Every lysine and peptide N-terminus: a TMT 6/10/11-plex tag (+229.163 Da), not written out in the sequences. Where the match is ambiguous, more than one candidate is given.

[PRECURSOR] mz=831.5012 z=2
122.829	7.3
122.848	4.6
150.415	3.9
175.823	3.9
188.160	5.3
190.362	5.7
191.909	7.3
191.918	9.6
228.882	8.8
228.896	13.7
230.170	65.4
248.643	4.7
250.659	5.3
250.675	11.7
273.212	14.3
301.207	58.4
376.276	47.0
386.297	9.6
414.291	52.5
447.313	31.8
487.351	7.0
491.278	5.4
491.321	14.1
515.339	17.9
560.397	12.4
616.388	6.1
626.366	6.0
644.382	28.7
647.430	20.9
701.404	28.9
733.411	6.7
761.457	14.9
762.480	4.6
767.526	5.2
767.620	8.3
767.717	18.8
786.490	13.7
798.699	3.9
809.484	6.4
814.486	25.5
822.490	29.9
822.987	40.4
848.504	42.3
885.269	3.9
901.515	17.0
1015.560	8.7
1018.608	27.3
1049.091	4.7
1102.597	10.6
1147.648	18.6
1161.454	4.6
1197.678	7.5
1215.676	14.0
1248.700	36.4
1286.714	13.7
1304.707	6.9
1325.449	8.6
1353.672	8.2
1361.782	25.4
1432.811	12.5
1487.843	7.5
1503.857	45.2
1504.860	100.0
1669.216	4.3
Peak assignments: 230.170 = cleaved tag; 301.207 = b_1; 414.291 = b_2; 376.276 = y_1; 848.504 = y_6; 822.987 = p-NH3²⁺; 1248.700 = y_10; 447.313 = y_2; 822.490 = p-H2O²⁺; 701.404 = b_5; 644.382 = b_4; 1018.608 = y_8; 814.486 = b_6; 1361.782 = y_11; 647.430 = y_4; 1147.648 = y_9; 515.339 = b_3; 901.515 = b_7; 273.212 = a_1; 1215.676 = b_10; 1286.714 = b_11; 786.490 = a_6; 560.397 = y_3; 1102.597 = b_9; 386.297 = a_2; 1015.560 = b_8; 616.388 = a_4; 626.366 = b_4-H2O
Interpretation: AITEGISNSLAK (99%)
Modifications: only the fixed ones
Chemical formula: C67[13C]8H130N16[15N]2O23
Mass error: +6.8 ppm
Matched intensity: 64%
Bonds covered: 11 of 11
From protein: Threonine--tRNA ligase (thrS, A0AAP8J2L2)
Stretches of unproven order: none

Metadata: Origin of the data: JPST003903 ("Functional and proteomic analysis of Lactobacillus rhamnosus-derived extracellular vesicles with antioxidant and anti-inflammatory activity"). The sample material stems from Lacticaseibacillus rhamnosus. Recorded for this sample: strain: BS-Pro-8 (KCTC 15876BP); material: bacterial vesicles (extracellular vesicles and cell-derived vesicles, pooled); method: TMT 6-plex, nano-LC C18, Orbitrap Exploris 480; tmt channels: extracellular vesicles and cell-derived vesicles. Protein digestion was performed with trypsin. Dissociation method: HCD.